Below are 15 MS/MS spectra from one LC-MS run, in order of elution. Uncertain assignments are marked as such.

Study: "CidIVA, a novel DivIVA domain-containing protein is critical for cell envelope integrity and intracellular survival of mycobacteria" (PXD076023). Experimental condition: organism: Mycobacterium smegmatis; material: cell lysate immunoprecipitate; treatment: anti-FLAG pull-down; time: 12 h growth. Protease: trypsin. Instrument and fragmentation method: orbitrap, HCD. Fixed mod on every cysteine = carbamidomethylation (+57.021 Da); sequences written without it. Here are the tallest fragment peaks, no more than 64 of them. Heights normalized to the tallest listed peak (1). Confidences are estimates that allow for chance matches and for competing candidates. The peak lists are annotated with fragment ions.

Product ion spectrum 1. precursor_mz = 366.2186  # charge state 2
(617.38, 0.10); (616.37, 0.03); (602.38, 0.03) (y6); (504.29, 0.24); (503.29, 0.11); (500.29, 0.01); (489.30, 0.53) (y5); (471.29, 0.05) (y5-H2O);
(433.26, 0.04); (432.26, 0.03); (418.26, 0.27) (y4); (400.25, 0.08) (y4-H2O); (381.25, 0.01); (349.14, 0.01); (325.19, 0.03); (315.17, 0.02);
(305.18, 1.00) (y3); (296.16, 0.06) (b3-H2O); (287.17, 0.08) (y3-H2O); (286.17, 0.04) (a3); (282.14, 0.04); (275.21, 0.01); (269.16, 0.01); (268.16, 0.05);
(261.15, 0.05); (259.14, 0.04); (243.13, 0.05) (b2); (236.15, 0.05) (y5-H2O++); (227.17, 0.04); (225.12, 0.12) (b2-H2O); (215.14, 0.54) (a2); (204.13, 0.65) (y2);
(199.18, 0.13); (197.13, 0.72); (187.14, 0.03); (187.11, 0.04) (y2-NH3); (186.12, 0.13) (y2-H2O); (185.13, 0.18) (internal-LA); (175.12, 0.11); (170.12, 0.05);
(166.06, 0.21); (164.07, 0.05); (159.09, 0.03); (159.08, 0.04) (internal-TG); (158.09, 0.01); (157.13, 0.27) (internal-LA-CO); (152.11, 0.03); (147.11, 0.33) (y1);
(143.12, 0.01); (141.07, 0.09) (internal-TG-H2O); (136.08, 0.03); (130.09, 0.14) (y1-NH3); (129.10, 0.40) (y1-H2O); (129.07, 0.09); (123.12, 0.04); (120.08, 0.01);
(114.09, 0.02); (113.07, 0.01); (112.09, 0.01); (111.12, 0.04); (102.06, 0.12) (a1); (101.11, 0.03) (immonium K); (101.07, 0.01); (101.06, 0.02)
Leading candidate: ELALTGK (secure, 99%)
Precursor error: +0.2 ppm
Order taken from the database: none

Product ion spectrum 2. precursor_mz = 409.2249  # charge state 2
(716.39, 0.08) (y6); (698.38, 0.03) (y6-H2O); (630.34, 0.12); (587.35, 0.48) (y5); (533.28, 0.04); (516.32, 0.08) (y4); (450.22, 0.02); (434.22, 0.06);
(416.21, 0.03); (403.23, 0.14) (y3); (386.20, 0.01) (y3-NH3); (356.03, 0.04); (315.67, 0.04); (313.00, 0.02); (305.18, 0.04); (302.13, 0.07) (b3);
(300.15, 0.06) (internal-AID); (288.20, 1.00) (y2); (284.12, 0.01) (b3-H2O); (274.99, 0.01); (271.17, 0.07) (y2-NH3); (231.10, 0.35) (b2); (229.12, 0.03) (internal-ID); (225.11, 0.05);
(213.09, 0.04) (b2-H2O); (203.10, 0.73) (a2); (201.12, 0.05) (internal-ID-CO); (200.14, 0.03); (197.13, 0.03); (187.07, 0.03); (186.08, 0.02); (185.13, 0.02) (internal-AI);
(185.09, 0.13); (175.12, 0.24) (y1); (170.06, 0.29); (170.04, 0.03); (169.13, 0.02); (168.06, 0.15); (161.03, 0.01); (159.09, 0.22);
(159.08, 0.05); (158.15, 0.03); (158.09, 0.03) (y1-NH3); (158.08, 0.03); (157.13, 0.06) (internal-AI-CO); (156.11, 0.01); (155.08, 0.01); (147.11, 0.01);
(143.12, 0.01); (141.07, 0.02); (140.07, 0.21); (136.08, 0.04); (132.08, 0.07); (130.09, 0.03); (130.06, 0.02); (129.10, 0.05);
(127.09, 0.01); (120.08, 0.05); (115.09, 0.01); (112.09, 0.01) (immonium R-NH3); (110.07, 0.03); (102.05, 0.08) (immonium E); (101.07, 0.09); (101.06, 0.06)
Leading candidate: TEAIDIR (secure, 99%)
Precursor error: +1.4 ppm
Order taken from the database: none

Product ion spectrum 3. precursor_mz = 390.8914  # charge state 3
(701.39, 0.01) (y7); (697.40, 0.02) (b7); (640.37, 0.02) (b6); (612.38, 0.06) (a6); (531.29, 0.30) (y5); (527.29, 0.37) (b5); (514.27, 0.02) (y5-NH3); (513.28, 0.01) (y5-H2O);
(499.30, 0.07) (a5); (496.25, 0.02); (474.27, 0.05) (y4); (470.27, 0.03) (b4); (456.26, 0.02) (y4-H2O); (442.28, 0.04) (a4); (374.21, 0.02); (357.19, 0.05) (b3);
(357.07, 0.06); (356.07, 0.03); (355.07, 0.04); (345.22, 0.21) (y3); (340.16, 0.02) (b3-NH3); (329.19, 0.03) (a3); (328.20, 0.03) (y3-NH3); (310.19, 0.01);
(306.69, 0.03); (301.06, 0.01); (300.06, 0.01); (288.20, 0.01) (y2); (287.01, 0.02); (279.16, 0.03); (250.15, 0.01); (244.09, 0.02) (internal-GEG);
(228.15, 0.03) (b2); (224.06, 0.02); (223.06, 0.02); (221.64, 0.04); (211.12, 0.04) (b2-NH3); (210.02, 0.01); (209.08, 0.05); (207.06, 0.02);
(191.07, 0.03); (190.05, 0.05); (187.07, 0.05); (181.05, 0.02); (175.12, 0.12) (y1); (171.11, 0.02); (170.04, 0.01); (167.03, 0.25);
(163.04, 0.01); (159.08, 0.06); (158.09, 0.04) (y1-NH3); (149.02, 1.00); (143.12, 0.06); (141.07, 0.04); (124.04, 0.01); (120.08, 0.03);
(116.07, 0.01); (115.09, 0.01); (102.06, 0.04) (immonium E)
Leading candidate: AREIGIGEGLR (secure, 99%)
Precursor error: +0.6 ppm
Order taken from the database: A1-R2

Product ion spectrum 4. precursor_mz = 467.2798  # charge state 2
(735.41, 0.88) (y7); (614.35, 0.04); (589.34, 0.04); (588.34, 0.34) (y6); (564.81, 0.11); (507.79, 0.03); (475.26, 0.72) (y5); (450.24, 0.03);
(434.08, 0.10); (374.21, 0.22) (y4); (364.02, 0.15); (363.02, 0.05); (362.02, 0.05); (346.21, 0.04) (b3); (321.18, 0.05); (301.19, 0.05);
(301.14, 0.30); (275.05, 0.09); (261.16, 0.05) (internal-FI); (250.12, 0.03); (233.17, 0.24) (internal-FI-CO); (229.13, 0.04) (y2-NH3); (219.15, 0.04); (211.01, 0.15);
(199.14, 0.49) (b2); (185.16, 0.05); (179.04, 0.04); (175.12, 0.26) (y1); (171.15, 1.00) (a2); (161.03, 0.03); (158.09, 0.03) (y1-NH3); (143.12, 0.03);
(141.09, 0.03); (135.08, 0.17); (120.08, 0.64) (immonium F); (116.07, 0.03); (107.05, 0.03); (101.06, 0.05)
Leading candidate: VVFITGAAR (secure, 99%)
Precursor error: +0.7 ppm
Order taken from the database: G6-A8

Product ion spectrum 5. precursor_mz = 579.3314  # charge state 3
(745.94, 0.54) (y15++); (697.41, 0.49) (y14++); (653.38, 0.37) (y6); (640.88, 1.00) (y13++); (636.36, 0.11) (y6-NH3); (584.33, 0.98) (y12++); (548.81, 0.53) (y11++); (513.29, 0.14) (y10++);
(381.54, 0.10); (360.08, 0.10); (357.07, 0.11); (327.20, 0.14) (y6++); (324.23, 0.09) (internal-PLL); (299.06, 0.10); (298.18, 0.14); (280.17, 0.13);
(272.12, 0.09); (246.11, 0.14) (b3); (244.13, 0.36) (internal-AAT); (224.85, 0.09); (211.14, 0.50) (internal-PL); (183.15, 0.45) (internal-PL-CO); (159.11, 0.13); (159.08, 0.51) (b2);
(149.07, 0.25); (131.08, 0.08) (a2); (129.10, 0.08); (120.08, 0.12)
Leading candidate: TGSPLLAATSALPAGRPR (probable, 90%)
Precursor error: -1.0 ppm
Order taken from the database: T1-G2, T9-L12, P13-R18

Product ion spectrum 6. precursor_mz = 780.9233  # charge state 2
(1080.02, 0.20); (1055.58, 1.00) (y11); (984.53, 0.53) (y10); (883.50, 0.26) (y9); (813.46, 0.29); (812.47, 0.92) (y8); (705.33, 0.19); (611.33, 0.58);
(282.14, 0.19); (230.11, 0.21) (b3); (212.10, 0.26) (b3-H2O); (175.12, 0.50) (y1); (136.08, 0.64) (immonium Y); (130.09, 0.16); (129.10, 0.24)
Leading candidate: GATYLATAPGELGLAR (probable, 90%)
Precursor error: +0.8 ppm
Order taken from the database: G1-T3, Y4-L5, P9-A15

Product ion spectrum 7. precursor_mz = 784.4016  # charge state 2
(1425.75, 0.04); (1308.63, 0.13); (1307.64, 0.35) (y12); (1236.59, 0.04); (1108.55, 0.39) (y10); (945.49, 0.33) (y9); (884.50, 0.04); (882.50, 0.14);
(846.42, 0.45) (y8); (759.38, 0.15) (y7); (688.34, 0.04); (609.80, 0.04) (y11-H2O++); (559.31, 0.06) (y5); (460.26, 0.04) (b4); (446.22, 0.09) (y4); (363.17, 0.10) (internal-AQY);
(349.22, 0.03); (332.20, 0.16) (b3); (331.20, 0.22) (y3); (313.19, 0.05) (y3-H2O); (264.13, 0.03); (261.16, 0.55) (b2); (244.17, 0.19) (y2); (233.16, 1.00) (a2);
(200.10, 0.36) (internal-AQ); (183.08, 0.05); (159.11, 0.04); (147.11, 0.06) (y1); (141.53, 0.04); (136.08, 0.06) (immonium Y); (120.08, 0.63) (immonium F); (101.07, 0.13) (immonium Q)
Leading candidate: FIAQYVSAEIDSPK (secure, 99%)
Precursor error: -2.8 ppm
Order taken from the database: F1-I2, A8-E9

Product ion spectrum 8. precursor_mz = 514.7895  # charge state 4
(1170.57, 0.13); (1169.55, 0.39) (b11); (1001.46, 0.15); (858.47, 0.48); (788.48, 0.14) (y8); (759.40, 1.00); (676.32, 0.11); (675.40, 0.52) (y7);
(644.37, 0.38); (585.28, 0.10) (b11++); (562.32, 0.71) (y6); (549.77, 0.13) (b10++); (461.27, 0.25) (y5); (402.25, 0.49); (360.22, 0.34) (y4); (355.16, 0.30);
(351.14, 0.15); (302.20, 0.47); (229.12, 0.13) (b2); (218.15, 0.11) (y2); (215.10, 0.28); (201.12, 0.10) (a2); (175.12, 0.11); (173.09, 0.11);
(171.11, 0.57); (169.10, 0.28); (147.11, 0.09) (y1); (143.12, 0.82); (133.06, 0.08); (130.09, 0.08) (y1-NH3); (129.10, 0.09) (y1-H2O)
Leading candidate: LDTALRDSEPAVILTTAAAK (secure, 99%)
Precursor error: +3.7 ppm
Order taken from the database: L1-D2, T3-P10

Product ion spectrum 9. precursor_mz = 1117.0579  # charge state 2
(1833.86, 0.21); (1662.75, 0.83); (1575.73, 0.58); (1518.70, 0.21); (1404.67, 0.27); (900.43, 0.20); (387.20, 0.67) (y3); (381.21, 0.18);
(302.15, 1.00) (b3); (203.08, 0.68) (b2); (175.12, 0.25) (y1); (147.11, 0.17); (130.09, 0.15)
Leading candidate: MAVVGLSGGGPYTLACAAGLPDR (uncertain, 60%)

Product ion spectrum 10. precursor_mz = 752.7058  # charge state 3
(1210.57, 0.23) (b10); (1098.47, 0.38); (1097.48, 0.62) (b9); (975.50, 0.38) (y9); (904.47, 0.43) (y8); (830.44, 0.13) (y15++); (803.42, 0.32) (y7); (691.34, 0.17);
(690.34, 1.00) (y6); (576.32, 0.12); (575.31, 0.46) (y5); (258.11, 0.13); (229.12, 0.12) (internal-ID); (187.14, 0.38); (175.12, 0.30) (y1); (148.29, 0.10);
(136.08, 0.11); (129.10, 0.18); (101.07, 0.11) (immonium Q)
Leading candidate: (pyro)-QEIDQTRDQLAATIDSLAER (probable, 90%)
Precursor error: -3.3 ppm
Order taken from the database: Q1-Q5, T6-Q9, S16-E19

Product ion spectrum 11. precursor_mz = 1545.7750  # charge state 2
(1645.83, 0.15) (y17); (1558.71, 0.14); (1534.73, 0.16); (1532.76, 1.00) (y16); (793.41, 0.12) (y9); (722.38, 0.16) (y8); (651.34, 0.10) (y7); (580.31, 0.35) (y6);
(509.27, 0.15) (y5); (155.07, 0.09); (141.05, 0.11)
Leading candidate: GLGEAQLGNSSGNFLLPDAQSIQAAAAGFASK (uncertain, 60%)

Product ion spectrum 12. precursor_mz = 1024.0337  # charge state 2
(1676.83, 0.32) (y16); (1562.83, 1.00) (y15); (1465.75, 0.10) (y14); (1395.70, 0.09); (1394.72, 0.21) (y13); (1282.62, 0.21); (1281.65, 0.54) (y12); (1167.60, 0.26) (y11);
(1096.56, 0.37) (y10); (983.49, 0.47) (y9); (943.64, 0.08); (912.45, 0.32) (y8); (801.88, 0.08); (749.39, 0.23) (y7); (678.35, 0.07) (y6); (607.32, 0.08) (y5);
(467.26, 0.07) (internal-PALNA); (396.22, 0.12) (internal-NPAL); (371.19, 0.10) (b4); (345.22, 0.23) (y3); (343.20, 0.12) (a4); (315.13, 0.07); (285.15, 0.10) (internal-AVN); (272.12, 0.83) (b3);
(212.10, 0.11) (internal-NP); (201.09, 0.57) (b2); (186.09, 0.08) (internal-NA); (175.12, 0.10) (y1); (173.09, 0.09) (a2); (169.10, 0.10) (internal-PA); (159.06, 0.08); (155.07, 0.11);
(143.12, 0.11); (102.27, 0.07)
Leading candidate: AEAVNPALNALAYAAFDVAR (secure, 99%)
Precursor error: -0.3 ppm
Order taken from the database: A1-E2, F16-D17, V18-A19

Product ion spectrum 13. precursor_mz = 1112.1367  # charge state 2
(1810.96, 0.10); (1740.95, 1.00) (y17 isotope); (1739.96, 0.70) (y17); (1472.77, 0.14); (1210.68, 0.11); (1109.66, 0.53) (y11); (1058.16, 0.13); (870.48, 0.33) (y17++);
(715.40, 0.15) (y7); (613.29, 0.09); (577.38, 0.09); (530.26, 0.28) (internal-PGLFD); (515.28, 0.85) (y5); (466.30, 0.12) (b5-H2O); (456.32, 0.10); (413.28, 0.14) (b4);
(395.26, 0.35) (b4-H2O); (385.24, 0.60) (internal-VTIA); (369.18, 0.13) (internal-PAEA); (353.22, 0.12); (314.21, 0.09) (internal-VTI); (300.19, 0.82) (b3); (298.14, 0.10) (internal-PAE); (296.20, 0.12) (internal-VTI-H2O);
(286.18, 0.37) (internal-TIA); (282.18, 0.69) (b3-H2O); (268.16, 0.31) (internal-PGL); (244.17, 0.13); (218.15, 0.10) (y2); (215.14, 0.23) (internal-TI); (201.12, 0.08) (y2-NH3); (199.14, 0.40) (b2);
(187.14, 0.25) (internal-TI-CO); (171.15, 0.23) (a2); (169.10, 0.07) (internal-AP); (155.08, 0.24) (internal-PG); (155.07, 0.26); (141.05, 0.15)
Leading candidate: VVTIAPGLFDTPLLASLPAEAK (probable, 90%)
Precursor error: +1.2 ppm
Order taken from the database: P6-T11, P12-A15, S16-L17, P18-E20, A21-K22

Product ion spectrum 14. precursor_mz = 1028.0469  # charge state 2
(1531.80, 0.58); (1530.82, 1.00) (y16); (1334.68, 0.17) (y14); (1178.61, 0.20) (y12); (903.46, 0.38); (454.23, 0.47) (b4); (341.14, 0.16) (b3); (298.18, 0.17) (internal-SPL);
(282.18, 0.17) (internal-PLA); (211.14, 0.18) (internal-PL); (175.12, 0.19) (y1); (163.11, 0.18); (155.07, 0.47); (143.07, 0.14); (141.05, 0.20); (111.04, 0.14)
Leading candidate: (ac)-NSPLAPVGVFDSGVGGLTVAR (probable, 90%)
Precursor error: -0.2 ppm
Order taken from the database: N1-P3, P6-V7, G8-V9, F10-A20

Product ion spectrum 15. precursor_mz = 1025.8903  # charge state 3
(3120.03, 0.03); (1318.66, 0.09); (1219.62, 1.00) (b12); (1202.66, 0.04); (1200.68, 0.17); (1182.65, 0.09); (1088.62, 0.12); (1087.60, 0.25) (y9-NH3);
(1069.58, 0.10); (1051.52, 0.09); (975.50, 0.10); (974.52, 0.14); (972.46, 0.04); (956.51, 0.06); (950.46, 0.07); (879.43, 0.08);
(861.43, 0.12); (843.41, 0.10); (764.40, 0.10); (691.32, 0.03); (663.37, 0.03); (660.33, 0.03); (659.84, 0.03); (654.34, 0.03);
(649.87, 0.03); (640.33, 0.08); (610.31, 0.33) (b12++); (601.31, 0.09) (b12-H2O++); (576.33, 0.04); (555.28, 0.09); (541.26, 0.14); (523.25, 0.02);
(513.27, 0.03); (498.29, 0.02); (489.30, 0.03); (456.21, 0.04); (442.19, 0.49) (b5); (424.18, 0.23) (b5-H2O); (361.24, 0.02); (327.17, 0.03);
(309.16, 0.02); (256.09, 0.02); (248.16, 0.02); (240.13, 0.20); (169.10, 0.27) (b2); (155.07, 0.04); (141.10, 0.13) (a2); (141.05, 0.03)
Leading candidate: APDGTGVRHQLSALAVGLLDGIESIHRHR (uncertain, 60%)